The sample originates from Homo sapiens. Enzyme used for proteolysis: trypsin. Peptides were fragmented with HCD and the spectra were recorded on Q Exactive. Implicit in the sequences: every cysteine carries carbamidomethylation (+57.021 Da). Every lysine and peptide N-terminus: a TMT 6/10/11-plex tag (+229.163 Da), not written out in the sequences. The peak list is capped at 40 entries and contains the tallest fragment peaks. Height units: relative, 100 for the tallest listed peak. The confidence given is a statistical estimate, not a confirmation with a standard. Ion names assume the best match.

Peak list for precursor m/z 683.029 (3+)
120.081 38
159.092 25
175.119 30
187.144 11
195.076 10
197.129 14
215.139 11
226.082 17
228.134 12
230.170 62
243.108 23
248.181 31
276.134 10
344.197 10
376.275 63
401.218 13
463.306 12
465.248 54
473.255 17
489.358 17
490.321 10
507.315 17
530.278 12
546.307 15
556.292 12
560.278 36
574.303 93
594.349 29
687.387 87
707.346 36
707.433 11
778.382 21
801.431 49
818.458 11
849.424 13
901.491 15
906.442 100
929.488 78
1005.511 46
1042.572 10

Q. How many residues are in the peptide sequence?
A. The peptide is 18 residues long.

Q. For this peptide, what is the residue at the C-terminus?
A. Arginine, R.

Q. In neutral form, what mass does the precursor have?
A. In daltons, 2046.065, from (m/z − 1.00728) × 3.

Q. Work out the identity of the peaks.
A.
m/z 906.442: y10+
m/z 574.303: b3+
m/z 687.387: b4+
m/z 929.488: b6+
m/z 230.170: intact tag
m/z 801.431: b5+
m/z 1005.511: y11+
m/z 120.081: Imm-F
m/z 560.278: y6+
m/z 707.346: y7+
m/z 175.119: y1+
m/z 243.108: internal NQ
m/z 778.382: y8+
m/z 473.255: b2+
m/z 546.307: a3+
m/z 901.491: a6+
m/z 197.129: internal TL-H2O
m/z 849.424: y9+
m/z 228.134: internal LN
m/z 556.292: b3-H2O+
m/z 187.144: internal TL-CO
m/z 215.139: internal TL
m/z 1042.572: b7+
m/z 276.134: internal AFG

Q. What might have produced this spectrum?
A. ENTLNQLVGAAFGAAGQ[+0.9840]R
ID confidence: very likely, 90%

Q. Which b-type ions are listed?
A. b2, b3, b4, b5, b6 and b7.